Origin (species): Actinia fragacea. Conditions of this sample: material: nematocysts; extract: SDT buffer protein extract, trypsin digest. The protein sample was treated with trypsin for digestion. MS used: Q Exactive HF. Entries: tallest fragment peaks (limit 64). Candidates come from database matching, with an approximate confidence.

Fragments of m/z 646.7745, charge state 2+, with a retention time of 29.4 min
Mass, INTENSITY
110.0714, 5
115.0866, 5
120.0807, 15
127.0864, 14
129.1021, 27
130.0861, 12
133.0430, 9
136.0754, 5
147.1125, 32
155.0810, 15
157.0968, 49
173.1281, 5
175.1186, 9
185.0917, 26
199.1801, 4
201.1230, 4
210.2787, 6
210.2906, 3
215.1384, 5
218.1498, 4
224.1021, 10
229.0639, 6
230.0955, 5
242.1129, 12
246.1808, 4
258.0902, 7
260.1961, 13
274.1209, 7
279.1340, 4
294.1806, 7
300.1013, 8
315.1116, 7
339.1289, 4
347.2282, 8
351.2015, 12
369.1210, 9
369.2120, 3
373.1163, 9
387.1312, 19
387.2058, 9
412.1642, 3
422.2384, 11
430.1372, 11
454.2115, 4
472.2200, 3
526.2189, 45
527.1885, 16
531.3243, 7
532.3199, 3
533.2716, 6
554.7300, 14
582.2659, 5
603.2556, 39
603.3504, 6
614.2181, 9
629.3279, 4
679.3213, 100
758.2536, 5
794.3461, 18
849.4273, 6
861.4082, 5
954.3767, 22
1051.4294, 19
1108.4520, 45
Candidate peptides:
#1 SPGPC(cam)DPC(cam)AGFK, 99%
PTMs: carbamidomethylation on C5 and carbamidomethylation on C8
Chemical formula: C54H81N15O18S2
Calculated monoisotopic mass: 1291.5325 Da
Error: +1.5 ppm
Matched intensity: 76%
Precursor neutral mass: 1291.534 Da
Order taken from the database: none
Peaks accounted for:
- 120.0807: Imm-F
- 127.0864: internal PG-CO
- 129.1021: y1-H2O
- 130.0861: y1-NH3
- 133.0430: Imm-C(cam)
- 147.1125: y1
- 155.0810: internal PG
- 157.0968: a2
- 185.0917: b2
- 224.1021: b3-H2O
- 230.0955: internal PC(cam)-CO
- 242.1129: b3
- 258.0902: internal PC(cam)
- 294.1806: y2
- 315.1116: internal GPC(cam)
- 351.2015: y3
- 373.1163: internal PC(cam)D
- 412.1642: internal PGPC(cam)
- 422.2384: y4
- 430.1372: internal GPC(cam)D
- 526.2189: y9++
- 527.1885: internal PGPC(cam)D
- 554.7300: y10++
- 582.2659: y5
- 603.2556: y11++
- 614.2181: b6
- 679.3213: y6
- 794.3461: y7
- 954.3767: y8
- 1051.4294: y9
- 1108.4520: y10